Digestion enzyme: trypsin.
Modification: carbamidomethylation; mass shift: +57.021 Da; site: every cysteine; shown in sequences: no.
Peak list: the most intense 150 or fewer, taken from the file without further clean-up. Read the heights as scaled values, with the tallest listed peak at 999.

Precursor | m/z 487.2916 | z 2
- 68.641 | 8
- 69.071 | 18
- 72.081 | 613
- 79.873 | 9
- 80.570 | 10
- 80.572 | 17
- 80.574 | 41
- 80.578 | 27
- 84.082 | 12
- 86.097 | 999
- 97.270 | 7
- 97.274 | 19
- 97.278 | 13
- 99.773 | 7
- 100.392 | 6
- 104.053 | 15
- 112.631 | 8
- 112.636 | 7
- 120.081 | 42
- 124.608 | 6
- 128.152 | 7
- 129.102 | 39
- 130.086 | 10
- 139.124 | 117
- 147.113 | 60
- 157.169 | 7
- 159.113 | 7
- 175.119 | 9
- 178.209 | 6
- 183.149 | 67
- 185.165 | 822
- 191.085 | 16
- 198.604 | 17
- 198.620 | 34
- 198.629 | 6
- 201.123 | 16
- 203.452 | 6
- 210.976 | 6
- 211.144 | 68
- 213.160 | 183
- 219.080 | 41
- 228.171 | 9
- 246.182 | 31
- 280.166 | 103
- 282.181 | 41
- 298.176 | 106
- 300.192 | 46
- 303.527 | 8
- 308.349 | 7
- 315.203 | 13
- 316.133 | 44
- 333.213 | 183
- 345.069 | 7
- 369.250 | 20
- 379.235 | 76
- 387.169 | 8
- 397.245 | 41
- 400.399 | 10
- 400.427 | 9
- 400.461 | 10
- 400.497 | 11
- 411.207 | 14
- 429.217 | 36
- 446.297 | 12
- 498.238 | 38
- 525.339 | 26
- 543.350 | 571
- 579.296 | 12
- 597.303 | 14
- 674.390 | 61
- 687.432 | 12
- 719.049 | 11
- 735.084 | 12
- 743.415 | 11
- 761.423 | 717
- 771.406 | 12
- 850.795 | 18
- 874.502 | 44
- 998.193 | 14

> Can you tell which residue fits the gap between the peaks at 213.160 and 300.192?
The match is serine (S): gap 87.032, residue mass 87.032.

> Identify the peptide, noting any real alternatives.
VISMPISVK
Confidence: 99%

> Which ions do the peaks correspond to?
86.097,L/I immonium
185.165,a2
761.423,y7
72.081,V immonium
543.350,y5
333.213,y3
213.160,b2
298.176,int. PIS
280.166,int. PIS-H2O
211.144,int. PI
183.149,int. PI-CO
674.390,y6
147.113,y1
300.192,b3
874.502,y8
316.133,int. SMP
219.080,int. SM
397.245,int. PISV
282.181,b3-H2O
129.102,y1-H2O
429.217,int. ISMP
246.182,y2
525.339,y5-H2O
201.123,int. IS
191.085,int. SM-CO
104.053,M immonium
315.203,y3-H2O
446.297,y4
84.082,K-NH3 immonium
743.415,y7-H2O
130.086,y1-NH3
228.171,y2-H2O